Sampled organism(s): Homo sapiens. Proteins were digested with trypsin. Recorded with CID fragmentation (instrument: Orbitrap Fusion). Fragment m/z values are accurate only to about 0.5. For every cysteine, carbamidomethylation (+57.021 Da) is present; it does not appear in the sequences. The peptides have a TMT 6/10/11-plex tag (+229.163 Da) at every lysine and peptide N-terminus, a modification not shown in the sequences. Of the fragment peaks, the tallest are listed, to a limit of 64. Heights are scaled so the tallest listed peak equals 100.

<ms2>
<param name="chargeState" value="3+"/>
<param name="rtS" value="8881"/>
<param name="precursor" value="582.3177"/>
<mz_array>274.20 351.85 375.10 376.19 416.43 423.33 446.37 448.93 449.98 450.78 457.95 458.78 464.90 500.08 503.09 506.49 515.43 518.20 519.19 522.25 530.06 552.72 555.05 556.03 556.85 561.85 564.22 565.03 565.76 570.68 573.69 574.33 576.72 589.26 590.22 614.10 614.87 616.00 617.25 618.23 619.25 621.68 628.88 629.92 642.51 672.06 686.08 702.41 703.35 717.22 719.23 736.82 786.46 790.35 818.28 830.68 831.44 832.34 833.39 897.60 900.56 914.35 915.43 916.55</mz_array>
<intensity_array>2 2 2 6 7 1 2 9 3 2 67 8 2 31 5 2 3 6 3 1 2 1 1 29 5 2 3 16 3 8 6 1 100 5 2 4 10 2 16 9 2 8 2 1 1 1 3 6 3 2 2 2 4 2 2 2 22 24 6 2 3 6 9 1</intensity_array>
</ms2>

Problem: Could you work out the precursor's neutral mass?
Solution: Neutral mass = 3 × (m/z − 1.00728) = 1743.931 Da.

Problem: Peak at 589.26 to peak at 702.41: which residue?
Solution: gap=113.15; residue=leucine or isoleucine (L/I); residue mass=113.08

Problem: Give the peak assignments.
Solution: 448.93: y8-18^2+, 457.95: y8^2+, 518.20: y4, 556.03: b8-18^2+, 565.03: b8^2+, 589.26: b3, 590.22: b3 isotope, 617.25: y5, 702.41: b4, 703.35: b4 isotope, 831.44: b5, 914.35: y8

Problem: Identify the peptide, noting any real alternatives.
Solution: MIDLEPTVVDEVR
Reliability: 98%
Other possibilities: none found

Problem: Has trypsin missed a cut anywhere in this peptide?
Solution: None were missed.